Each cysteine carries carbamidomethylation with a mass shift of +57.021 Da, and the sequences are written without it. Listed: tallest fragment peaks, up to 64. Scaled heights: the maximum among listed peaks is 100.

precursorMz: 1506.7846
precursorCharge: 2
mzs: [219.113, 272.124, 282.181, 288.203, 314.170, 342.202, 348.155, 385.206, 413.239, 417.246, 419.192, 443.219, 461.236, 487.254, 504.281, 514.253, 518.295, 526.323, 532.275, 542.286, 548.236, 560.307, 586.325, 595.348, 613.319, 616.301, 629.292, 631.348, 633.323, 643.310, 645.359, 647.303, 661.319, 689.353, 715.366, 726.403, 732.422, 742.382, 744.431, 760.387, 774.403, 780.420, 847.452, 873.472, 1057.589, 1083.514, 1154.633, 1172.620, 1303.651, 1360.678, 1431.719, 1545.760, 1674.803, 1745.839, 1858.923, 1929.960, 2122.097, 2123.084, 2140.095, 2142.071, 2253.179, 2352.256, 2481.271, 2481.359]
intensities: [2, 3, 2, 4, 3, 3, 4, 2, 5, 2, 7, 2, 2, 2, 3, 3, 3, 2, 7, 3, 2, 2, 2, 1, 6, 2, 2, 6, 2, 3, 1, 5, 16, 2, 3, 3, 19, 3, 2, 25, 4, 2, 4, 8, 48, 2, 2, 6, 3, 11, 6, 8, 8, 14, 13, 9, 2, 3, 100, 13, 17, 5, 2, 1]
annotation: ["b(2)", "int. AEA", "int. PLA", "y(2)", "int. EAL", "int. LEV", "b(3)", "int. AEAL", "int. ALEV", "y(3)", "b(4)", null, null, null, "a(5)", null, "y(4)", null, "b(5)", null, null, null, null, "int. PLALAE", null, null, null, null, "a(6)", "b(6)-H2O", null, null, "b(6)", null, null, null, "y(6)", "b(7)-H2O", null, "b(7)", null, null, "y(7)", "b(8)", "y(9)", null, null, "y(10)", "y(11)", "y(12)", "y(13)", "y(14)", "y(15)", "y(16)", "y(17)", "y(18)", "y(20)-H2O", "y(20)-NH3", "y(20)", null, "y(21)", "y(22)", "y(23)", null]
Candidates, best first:
  FAEALEVIPLALAENAGMDPIDTLTELR [99%]
Modified residues: none
Formula: C134H218N32O44S
Monoisotopic mass: 3011.5525 Da
Mass error: +0.7 ppm
Protein's organism: Nitrososphaera viennensis
Order taken from the database: F1-A2, P9-L10, P20-I21, T23-L24, L27-R28

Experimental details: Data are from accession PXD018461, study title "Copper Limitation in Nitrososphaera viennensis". In terms of species, the sample is from Nitrososphaera viennensis EN76. Experimental condition: strain: EN76; material: cells; treatment: copper limitation (TETA chelator); time: 13 days; extract: TRIzol protein extract. The sample was digested using trypsin. MS instrument: Q Exactive Plus. Fragments with a clear isotope pattern were recalculated as singly charged ions.